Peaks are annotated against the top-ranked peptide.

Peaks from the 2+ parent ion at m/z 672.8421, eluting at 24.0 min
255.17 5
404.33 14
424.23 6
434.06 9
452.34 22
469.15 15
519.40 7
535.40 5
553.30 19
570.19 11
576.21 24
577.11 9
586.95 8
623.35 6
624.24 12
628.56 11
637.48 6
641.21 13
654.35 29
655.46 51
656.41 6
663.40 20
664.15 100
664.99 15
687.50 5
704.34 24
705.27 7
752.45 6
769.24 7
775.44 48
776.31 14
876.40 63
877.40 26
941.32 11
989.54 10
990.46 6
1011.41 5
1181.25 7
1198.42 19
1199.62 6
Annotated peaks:
  404.33 y4
  469.15 b5
  553.30 b6-NH3
  570.19 b6
  576.21 y6
  577.11 y6 isotope
  586.95 y12-H2O++
  623.35 b7-H2O
  624.24 b7-NH3
  641.21 b7
  664.15 p-H2O++
  704.34 y7
  705.27 y7 isotope
  769.24 b8
  775.44 y8
  776.31 y8 isotope
  876.40 y9
  877.40 y9 isotope
  941.32 b10
  989.54 y10
  990.46 y10 isotope
  1011.41 b11-NH3
  1198.42 b13
Candidate: GPSNLTAQGDSAVK
Estimated confidence: almost certain, 99%
Other contenders: none
Modified residues: none | Monoisotopic mass: 1343.6681 Da | Bonds covered: 7 of 13 | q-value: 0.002 | Protein: Arabinogalactan oligomer / maltooligosaccharide transport system substrate-binding protein (SAMN02745229_03142, A0A1M6BE07) | Protein positions: 373-386 | Observed mass: 1343.670 Da | Cleavage: one end was not made by the enzyme

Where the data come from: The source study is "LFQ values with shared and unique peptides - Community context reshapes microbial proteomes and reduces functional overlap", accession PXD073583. Peptides were produced with trypsin as the protease. MS/MS fragmentation: CID. Fragment tolerance: 0.5 m/z.